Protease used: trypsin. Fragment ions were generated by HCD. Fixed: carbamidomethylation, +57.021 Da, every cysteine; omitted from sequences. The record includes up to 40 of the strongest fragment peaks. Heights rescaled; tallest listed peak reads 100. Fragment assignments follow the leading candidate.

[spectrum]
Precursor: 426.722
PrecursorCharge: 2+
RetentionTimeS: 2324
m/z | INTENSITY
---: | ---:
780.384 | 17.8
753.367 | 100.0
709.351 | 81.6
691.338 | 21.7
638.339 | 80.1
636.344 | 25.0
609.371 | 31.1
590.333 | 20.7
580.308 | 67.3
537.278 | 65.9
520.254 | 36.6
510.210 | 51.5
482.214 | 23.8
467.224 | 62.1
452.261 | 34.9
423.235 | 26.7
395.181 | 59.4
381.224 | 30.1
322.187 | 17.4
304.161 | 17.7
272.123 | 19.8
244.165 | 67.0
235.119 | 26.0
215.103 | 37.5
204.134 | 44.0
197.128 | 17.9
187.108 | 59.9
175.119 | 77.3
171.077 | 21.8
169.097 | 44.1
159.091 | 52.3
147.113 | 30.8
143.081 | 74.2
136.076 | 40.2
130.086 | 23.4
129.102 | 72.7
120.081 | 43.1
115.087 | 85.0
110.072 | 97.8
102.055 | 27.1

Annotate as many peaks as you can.
110.07 imm(H), 129.10 y1-H2O+, 130.09 y1-NH3+, 147.11 y1+, 159.09 imm(W), 187.11 a2+, 215.10 b2+, 244.17 y2+, 381.22 y3+, 395.18 int(WAH), 452.26 y4+, 510.21 int(DWAH), 638.34 y5+, 753.37 y6+

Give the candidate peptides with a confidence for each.
VDWAHPK [very high, 99%]